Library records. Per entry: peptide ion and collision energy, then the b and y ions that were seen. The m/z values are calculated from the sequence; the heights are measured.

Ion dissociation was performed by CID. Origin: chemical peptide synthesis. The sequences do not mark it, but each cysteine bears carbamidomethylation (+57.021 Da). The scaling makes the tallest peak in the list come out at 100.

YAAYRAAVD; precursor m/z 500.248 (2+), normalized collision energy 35
233.113 16 y2
235.108 43 b2
304.150 3 y3
306.145 10 b3
313.158 3 b5++
348.677 4 b6++
375.187 11 y4
383.198 13 y7++
384.195 17 b7++
418.717 7 y8++
433.730 100 b8++
469.208 13 b4
531.289 12 y5
625.309 20 b5
694.352 28 y6
696.346 7 b6
765.389 97 y7
767.383 53 b7
836.426 10 y8
866.452 25 b8

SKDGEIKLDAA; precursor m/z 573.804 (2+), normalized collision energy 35
216.134 21 b2
276.119 3 y3
331.161 18 b3
388.183 4 b4
389.203 6 y4
408.727 1 y8++
436.248 4 b8++
466.240 2 y9++
493.761 53 b9++
517.225 52 b5
529.280 57 b10++
530.288 16 y10++
630.309 81 b6
758.404 14 b7
759.425 13 y7
816.446 44 y8
871.488 18 b8
931.473 100 y9
986.515 18 b9
1057.552 1 b10

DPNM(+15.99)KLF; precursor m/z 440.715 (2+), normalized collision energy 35
166.086 76 y1
213.087 9 b2
279.170 10 y2
301.634 2 b5++
327.130 4 b3
334.675 31 y5++
358.176 26 b6++
383.202 46 y6++
407.265 9 y3
474.165 7 b4
554.301 10 y4
602.260 25 b5
668.344 20 y5
715.344 100 b6

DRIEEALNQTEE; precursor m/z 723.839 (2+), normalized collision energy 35
272.135 4 b2
277.103 4 y2
378.151 17 y3
385.219 4 b3
471.238 5 b8++
506.209 15 y4
514.262 19 b4
535.267 6 b9++
585.791 29 b10++
620.252 54 y5
643.305 38 b5
650.312 100 b11++
666.326 8 y11++
714.342 62 b6
733.336 6 y6
804.373 24 y7
827.426 99 b7
933.416 15 y8
941.469 31 b8
1062.459 3 y9
1069.527 49 b9
1170.575 28 b10
1175.543 3 y10
1299.618 9 b11

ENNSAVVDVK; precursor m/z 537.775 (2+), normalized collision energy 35
244.093 5 b2
246.181 24 y2
358.136 2 b3
361.208 72 y3
416.232 5 y8++
445.168 4 b4
460.277 100 y4
473.254 2 y9++
516.205 4 b5
559.345 74 y5
615.273 4 b6
630.382 44 y6
714.342 3 b7
717.414 17 y7
829.369 11 b8
831.457 15 y8
928.437 3 b9

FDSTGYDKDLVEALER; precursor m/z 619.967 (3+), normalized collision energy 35
175.119 2 y1
244.645 1 y4++
263.103 16 b2
304.162 14 y2
309.166 3 y5++
350.135 4 b3
358.701 14 y6++
415.243 4 y7++
417.246 30 y3
451.182 2 b4
472.756 3 y8++
488.283 65 y4
508.204 2 b5
515.212 4 b9++
536.803 5 y9++
571.754 21 b10++
594.317 12 y10++
671.267 6 b6
675.849 13 y11++
685.809 30 b12++
704.359 40 y12++
716.394 36 y6
721.328 23 b13++
754.883 20 y13++
777.870 9 b14++
786.294 5 b7
798.399 100 y14++
829.478 3 y7
842.391 4 b15++
855.913 14 y15++
914.389 2 b8
944.505 2 y8
1029.416 5 b9
1142.500 17 b10
1241.568 8 b11

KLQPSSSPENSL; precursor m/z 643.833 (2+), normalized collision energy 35
219.134 5 y2
242.186 5 b2
333.177 3 y3
370.245 53 b3
462.219 1 y4
467.298 1 b4
534.770 7 b10++
554.330 11 b5
559.272 45 y5
578.286 61 b11++
728.394 46 b7
733.336 5 y7
820.368 2 y8
825.446 1 b8
917.421 100 y9
954.489 15 b9
1045.480 7 y10
1068.532 17 b10
1155.564 1 b11

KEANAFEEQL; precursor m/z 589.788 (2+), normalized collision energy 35
258.145 9 b2
260.160 14 y2
329.182 10 b3
389.203 12 y3
395.690 4 b7++
443.225 14 b4
460.211 23 b8++
514.262 48 b5
518.246 21 y4
524.241 100 b9++
661.330 69 b6
665.314 32 y5
736.351 11 y6
790.373 69 b7
850.394 7 y7
919.416 49 b8
921.431 4 y8
1047.474 23 b9